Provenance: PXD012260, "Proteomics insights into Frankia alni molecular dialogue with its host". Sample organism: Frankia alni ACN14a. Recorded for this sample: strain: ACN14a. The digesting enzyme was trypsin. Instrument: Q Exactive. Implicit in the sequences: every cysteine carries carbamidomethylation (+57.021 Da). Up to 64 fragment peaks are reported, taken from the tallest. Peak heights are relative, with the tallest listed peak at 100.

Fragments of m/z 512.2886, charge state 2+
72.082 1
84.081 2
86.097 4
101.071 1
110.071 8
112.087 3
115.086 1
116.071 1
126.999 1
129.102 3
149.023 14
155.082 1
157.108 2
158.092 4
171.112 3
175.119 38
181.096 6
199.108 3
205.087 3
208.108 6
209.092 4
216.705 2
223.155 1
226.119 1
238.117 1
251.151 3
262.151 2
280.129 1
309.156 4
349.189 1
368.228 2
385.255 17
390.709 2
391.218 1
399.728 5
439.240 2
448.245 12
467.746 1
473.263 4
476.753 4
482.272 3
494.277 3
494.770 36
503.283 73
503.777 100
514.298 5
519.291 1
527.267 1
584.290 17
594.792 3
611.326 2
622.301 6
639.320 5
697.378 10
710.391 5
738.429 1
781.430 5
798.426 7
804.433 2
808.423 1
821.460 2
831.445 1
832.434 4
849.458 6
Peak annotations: y1 +R = 175.119, y3 +PL = 385.255, y4 +E = 514.298, y7²⁺ +AGR = 399.728, b2 +QP = 226.119, b6 = 639.320, b8 +PL = 849.458, y1-H2O = 157.108, y1-NH3 = 158.092, y3-NH3 = 368.228, y6-NH3 = 710.391, y7-NH3 = 781.430, y7-NH3²⁺ = 391.218, b2-H2O = 208.108, b2-NH3 = 209.092, b3-NH3 = 280.129, b8-H2O = 831.445, b8-NH3 = 832.434, a1 = 101.071, a6 = 611.326, a8 = 821.460, precursor-H2O²⁺ = 503.283, precursor-NH3²⁺ = 503.777, immonium L/I = 86.097, immonium R-NH3 = 112.087
Proposed sequence: QPAGREPLR, confident
Chemical formula: C43H74N16O13
Precursor mass error: +0.5 ppm
Bond coverage: 4 of 8
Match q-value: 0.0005
Protein's organism: Frankia alni
Neutral mass: 1022.563 Da
Order not fixed by the main ion series: Q1-P2, A3-R5, P7-L8
Probable co-eluting peptide: AGPTLGQHSR, 2+, precursor 512.27. Ions: y2 = 262.151, y4 = 527.267, y5 = 584.290, y6 = 697.378, y7 = 798.426